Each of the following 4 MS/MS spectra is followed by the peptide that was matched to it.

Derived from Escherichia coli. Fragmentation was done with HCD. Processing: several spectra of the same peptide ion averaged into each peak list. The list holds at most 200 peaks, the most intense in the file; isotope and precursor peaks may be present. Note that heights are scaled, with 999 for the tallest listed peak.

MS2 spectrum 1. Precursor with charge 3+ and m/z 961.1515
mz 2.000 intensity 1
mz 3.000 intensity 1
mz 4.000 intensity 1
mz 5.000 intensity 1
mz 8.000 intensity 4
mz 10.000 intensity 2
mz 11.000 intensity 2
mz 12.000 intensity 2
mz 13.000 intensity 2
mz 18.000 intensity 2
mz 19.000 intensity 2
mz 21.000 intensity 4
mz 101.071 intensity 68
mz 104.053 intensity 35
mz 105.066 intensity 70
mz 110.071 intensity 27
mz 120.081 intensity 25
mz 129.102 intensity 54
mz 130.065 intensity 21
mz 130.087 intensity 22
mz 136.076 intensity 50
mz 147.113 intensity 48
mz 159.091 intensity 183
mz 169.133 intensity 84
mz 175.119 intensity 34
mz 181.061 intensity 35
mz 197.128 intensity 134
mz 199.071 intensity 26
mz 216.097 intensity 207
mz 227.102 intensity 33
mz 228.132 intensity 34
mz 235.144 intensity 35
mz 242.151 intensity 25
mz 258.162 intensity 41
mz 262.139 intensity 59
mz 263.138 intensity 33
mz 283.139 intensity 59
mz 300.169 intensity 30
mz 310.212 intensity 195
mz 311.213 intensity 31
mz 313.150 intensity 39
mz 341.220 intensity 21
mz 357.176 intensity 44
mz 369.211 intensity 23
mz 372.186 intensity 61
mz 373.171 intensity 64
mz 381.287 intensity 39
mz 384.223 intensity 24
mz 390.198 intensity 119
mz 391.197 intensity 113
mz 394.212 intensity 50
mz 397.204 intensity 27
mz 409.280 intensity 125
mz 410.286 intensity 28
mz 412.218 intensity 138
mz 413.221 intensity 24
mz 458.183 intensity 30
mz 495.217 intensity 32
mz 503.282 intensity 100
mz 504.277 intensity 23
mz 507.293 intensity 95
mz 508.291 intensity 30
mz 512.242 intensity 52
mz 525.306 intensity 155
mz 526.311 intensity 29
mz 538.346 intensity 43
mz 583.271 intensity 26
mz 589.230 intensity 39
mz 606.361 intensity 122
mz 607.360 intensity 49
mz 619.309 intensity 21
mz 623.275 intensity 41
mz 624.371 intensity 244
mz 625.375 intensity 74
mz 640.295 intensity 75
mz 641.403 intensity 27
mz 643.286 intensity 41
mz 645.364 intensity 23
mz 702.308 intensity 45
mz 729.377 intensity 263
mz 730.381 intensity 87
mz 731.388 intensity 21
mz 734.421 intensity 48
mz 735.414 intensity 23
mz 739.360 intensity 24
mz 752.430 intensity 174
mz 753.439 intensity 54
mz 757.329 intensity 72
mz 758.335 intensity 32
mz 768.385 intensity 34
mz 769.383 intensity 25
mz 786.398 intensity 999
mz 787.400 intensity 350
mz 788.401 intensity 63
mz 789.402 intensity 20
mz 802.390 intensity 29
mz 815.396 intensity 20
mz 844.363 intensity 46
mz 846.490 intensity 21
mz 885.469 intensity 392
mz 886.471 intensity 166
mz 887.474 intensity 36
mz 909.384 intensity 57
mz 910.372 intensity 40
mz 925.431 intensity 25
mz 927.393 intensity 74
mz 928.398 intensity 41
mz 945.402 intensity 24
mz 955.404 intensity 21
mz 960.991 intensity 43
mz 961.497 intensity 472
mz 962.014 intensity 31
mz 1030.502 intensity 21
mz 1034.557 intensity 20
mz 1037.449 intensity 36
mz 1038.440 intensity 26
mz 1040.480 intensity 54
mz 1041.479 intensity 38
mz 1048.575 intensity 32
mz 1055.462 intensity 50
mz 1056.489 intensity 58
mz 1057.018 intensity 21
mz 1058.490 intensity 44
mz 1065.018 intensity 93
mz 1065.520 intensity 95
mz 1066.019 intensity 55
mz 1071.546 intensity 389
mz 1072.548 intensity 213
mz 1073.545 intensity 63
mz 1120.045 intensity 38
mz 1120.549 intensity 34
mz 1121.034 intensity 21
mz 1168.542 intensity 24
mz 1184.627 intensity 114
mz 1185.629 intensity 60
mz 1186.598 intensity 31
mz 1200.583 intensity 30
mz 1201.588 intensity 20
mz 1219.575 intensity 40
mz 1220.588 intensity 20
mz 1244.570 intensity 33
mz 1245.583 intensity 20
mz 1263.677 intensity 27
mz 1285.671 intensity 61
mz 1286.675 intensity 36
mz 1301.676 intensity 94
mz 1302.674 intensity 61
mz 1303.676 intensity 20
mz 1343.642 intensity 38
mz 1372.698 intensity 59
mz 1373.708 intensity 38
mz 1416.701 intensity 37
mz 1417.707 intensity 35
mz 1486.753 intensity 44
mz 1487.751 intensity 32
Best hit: SQPVLVQPGQ[Deamidated]TGAMNSTLWVGPEIQDK
Match probability: 85%
Other candidates: SQPVLVQPGQTGAMN[Deamidated]STLWVGPEIQDK (10%)
The peaks do not settle the modification site.
Annotation (best match):
101.071  imm. Q
104.053  imm. M
129.102  y1-H2O
130.087  y1-NH3
147.113  y1
159.091  imm. W
169.133  internal PV-CO
197.128  internal PV
199.071  b2-NH3
216.097  b2
227.102  internal PE
228.132  internal VQ
242.151  internal IQ
262.139  y2
283.139  internal QPG
300.169  internal LW
310.212  internal PVL
311.213  internal PVL 13C
313.150  b3
341.220  internal LVQ
357.176  internal IQD
372.186  y3-H2O
373.171  y3-NH3
384.223  a4
390.198  y3
394.212  b4-H2O
397.204  internal GPEI
409.280  internal PVLV
410.286  internal PVLV 13C
412.218  b4
413.221  b4 13C
503.282  y4
504.277  y4 13C
507.293  b5-H2O
508.291  b5-H2O 13C
525.306  b5
526.311  b5 13C
583.271  internal PEIQD
606.361  b6-H2O
607.360  b6-H2O 13C
624.371  b6
625.375  b6 13C
729.377  y6
730.381  y6 13C
731.388  y6 13C2
734.421  b7-H2O
735.414  b7-H2O 13C
752.430  b7
753.439  b7 13C
768.385  y7-H2O
769.383  y7-H2O 13C
786.398  y7
787.400  y7 13C
788.401  y7 13C2
789.402  y7 13C3
885.469  y8
886.471  y8 13C
887.474  y8 13C2
1071.546  y9
1072.548  y9 13C
1073.545  y9 13C2
1121.034  y21-NH3 2+
1184.627  y10
1185.629  y10 13C
1285.671  y11
1286.675  y11 13C
1372.698  y12
1373.708  y12 13C
1486.753  y13
1487.751  y13 13C

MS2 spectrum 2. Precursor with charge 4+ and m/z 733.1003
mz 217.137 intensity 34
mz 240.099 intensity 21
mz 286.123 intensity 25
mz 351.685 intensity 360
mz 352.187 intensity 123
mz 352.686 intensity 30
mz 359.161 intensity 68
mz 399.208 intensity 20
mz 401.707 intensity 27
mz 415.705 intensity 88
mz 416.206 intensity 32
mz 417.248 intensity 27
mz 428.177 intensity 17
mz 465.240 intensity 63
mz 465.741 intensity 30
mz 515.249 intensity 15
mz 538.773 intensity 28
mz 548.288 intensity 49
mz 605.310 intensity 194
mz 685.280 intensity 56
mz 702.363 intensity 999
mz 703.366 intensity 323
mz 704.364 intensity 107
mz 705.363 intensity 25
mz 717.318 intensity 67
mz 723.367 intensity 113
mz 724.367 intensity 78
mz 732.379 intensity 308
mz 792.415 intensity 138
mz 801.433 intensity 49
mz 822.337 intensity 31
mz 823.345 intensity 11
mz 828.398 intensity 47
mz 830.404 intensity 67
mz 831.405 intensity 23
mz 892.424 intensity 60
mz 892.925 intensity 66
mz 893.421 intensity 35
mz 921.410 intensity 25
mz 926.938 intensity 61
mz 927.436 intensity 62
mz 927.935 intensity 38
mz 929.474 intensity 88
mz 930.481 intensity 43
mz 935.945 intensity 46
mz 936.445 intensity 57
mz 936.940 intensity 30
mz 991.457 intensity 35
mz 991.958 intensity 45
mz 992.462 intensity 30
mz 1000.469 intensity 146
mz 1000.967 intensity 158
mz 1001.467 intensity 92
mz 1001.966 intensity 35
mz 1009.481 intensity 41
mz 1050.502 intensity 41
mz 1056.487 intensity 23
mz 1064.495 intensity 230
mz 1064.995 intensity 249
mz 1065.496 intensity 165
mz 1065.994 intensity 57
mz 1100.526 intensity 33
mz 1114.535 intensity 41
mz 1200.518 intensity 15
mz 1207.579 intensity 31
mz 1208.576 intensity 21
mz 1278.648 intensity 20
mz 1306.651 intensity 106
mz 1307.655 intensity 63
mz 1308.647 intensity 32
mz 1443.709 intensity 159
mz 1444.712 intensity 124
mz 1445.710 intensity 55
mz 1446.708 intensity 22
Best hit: MRHYEIVFMVHPDQSEQ[Deamidated]VPGMIER
Match probability: 99%
Other candidates: none close
Annotation:
286.123  internal PGM
351.685  y6 2+
352.187  y6 2+ 13C
352.686  y6 2+ 13C2
359.161  b5 2+
399.208  internal PGMI
415.705  b6 2+
416.206  b6 2+ 13C
417.248  y3
428.177  internal PDQS
465.240  b7 2+
465.741  b7 2+ 13C
515.249  internal FMVH
538.773  b8 2+
548.288  y4
605.310  y5
702.363  y6
703.366  y6 13C
704.364  y6 13C2
705.363  y6 13C3
717.318  b5
801.433  y7
828.398  b13 2+
830.404  b6
831.405  b6 13C
892.424  b14 2+
892.925  b14 2+ 13C
893.421  b14 2+ 13C2
926.938  b15-H2O 2+
927.436  b15-H2O 2+ 13C
927.935  b15-H2O 2+ 13C2
929.474  b7
930.481  b7 13C
935.945  b15 2+
936.445  b15 2+ 13C
936.940  b15 2+ 13C2
991.457  b16-H2O 2+
991.958  b16-H2O 2+ 13C
992.462  b16-H2O 2+ 13C2
1000.469  b16 2+
1000.967  b16 2+ 13C
1001.467  b16 2+ 13C2
1001.966  b16 2+ 13C3
1050.502  y18 2+
1207.579  b9
1208.576  b9 13C
1278.648  a10
1306.651  b10
1307.655  b10 13C
1308.647  b10 13C2
1443.709  b11
1444.712  b11 13C
1445.710  b11 13C2
1446.708  b11 13C3

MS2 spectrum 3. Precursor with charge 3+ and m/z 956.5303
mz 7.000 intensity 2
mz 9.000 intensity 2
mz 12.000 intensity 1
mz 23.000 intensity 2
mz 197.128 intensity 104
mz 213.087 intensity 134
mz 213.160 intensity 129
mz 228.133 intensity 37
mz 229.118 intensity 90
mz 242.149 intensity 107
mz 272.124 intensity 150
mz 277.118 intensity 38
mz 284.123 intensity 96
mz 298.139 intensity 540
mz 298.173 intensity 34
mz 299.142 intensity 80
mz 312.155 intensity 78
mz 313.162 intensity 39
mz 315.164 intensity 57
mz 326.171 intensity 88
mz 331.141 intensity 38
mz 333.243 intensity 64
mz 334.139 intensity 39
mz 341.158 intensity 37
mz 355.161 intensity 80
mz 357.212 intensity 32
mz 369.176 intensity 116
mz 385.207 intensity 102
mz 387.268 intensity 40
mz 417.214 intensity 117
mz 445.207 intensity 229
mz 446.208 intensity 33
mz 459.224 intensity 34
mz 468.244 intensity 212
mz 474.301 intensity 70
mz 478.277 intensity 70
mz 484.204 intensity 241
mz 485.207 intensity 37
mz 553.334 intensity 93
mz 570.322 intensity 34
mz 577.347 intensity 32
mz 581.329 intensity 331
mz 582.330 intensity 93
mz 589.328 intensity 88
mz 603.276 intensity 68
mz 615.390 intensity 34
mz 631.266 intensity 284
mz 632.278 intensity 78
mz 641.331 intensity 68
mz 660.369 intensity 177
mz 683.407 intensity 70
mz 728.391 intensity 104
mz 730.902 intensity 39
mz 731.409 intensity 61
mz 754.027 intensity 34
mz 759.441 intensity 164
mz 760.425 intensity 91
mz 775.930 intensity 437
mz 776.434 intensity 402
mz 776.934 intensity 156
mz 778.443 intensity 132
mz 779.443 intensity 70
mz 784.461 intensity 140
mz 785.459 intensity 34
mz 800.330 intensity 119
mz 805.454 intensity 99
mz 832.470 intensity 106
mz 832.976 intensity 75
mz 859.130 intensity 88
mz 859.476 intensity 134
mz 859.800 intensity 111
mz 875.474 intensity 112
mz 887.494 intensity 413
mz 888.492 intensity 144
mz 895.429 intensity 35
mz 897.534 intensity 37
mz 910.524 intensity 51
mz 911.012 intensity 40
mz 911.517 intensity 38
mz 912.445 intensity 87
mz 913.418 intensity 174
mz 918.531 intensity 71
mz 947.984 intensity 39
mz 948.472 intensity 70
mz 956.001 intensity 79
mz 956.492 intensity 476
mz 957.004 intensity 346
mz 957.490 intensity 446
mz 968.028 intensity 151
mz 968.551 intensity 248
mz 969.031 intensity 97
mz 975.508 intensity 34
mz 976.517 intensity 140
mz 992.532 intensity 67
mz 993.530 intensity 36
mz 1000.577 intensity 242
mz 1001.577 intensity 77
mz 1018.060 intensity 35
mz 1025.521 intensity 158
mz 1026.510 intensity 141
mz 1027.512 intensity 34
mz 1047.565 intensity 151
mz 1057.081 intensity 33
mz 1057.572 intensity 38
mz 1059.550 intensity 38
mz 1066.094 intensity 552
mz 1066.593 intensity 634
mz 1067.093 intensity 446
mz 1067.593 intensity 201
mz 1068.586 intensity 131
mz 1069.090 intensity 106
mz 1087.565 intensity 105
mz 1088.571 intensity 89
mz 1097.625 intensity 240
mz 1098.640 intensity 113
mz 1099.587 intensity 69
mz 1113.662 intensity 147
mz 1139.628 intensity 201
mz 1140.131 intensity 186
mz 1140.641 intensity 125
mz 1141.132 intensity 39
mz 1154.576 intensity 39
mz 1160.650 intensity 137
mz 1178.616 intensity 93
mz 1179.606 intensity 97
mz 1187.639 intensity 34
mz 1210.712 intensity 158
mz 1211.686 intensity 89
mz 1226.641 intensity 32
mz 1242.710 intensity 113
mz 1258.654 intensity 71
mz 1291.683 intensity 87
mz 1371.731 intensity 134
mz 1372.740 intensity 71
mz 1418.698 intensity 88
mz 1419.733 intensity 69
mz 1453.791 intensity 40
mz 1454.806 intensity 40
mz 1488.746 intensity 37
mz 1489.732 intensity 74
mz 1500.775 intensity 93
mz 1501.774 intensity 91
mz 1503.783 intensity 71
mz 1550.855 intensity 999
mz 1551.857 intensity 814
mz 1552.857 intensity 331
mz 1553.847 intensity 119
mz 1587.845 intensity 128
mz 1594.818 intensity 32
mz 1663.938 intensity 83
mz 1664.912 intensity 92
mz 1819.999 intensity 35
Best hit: YVPIAVKIAPDLSEEELIQVADSLVR
Match probability: 99%
Other candidates: none close
Annotation:
387.268  y3
474.301  y4
589.328  y5
660.369  y6
759.441  y7
887.494  y8
888.492  y8 13C
947.984  y17-H2O 2+
948.472  y17-NH3 2+
992.532  y18 2+
1000.577  y9
1001.577  y9 13C
1113.662  y10
1242.710  y11
1371.731  y12
1372.740  y12 13C
1500.775  y13
1501.774  y13 13C
1587.845  y14

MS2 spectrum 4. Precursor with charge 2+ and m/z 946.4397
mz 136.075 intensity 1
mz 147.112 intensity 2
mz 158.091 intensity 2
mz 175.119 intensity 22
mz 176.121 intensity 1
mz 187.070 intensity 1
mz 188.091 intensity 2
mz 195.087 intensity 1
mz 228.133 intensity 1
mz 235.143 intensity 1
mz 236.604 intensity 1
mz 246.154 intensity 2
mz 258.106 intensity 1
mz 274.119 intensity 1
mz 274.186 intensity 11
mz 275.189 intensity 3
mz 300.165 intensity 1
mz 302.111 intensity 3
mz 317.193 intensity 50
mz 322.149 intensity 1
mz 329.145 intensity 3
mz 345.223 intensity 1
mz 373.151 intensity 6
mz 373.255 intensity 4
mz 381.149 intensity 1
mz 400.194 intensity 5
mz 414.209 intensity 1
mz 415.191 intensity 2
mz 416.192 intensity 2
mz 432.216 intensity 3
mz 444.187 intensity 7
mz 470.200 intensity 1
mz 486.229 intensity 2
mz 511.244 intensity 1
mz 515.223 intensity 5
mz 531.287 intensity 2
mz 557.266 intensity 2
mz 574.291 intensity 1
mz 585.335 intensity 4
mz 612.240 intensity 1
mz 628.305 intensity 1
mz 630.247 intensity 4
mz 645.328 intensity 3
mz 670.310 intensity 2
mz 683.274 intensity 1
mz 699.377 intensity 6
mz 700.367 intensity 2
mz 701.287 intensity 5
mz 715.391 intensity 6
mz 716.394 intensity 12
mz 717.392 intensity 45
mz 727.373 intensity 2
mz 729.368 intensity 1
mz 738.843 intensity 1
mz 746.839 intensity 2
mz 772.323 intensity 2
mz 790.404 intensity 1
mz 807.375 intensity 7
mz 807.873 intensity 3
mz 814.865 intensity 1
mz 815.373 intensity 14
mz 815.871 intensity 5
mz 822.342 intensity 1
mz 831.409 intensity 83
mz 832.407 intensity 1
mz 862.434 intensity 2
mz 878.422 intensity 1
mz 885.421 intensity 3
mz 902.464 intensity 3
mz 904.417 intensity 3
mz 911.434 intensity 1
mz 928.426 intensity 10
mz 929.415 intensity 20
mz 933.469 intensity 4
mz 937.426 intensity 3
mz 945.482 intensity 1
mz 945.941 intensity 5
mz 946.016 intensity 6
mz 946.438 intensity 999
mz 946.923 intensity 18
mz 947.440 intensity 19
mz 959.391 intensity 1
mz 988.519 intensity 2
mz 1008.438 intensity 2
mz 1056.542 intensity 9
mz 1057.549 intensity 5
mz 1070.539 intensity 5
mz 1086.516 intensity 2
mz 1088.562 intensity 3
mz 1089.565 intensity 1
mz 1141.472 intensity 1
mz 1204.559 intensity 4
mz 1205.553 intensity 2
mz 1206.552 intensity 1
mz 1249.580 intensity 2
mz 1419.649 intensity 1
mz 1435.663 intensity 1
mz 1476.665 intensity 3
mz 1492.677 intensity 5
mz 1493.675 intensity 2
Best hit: YVHGGEY[Oxidation]HAYNPDVVR
Match probability: 99%
Other candidates: none close
Annotation:
136.075  imm. Y
158.091  y1-NH3
175.119  y1
176.121  y1 13C
235.143  a2
274.186  y2
275.189  y2 13C
373.255  y3
381.149  internal HGGE
400.194  b3
585.335  y5
699.377  y6
746.839  y13 2+
815.373  y14 2+
815.871  y14 2+ 13C
822.342  b7
862.434  y7
933.469  y8
937.426  precursor-H2O 2+
946.438  precursor 2+
959.391  b8
1070.539  y9
1249.580  y10
1435.663  y12
1492.677  y13
1493.675  y13 13C